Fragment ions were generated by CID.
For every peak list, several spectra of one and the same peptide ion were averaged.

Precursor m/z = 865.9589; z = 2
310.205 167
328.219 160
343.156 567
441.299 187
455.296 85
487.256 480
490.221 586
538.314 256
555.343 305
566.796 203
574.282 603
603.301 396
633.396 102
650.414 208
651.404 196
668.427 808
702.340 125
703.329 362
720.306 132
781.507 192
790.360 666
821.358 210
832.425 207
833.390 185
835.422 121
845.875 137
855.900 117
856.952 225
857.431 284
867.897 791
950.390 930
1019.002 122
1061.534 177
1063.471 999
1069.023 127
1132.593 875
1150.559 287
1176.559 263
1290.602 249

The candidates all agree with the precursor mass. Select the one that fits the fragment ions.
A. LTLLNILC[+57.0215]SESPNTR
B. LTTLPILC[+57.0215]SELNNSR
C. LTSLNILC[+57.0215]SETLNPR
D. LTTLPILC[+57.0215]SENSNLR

The answer is A.

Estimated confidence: 0.99
Identified fragments: 310.205 = b3-18; 328.219 = b3; 441.299 = b4; 487.256 = y4; 538.314 = b5-17; 555.343 = b5; 574.282 = y5; 650.414 = b6-18; 651.404 = b6-17; 668.427 = b6; 702.340 = y12(2+); 703.329 = y6; 781.507 = b7; 790.360 = y7; 856.952 = parent-18(2+); 857.431 = parent-17(2+); 950.390 = y8; 1063.471 = y9; 1176.559 = y10; 1290.602 = y11